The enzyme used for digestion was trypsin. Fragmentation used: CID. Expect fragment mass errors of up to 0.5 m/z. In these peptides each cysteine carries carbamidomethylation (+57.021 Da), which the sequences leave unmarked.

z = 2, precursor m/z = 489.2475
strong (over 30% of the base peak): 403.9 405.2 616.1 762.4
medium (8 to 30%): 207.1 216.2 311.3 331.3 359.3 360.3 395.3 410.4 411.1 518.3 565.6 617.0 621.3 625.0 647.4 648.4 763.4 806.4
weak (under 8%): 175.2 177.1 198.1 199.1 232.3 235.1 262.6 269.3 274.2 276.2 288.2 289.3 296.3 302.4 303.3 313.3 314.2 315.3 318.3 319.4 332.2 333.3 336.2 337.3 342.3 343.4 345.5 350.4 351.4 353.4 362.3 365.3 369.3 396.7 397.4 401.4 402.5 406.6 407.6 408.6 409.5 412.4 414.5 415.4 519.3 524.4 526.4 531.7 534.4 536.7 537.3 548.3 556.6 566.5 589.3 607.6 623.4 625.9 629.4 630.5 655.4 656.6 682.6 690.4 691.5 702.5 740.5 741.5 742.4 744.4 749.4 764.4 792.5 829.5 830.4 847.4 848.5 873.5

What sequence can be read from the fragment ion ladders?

Since the precursor at m/z 489.2475 has charge 2+, its neutral mass is 976.480 Da.

y ions read from the C-terminal end; the starting point is water plus a proton (19.018):
y1 175.2: +156.2 = R
y2 276.2: +101.0 = T
y4 518.3: +242.1 = tentatively E + L/I, or K/Q + N, order unknown
y5 647.4: +129.1 = E
y6 762.4: +115.0 = D
Gap from the last y ion to MH+: 215.1 = tentatively K/Q + S, or N + T, order unknown

Starting from a proton (1.007), the b series reads from the N-terminus:
b2 216.2: +215.2 = tentatively K/Q + S, or N + T, order unknown
b3 331.3: +115.1 = D
b5 589.3: +258.0 = maybe E + E
b6 702.5: +113.2 = L/I
Difference between MH+ less water and the last b ion: 257.0 = tentatively A + W, or C(+57.02) + P, or E + K/Q, or R + T, order unknown

Between the cleavages of b 589.3 and y 518.3, by the precursor mass: 129.1 = E

The steps fix <215.2>DEELTR, where a mass stands for residues that they leave open. Leu and Ile weigh the same, so both are written L.

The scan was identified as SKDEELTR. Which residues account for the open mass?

215.2: SK, 215.127 by calculation
Its calculated mass is 976.483 Da, and the precursor gives 976.480.

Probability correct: 98%
Fragment ions:
y1+ 175.2
b2+ 216.2
y2+ 276.2
b3-H2O+ 313.3
b3+ 331.3
y4+ 518.3
y4+ 13C 519.3
b5+ 589.3
y5-H2O+ 629.4
y5+ 647.4
y5+ 13C 648.4
b6+ 702.5
y6-H2O+ 744.4
y6+ 762.4
y6+ 13C 763.4
y7-NH3+ 873.5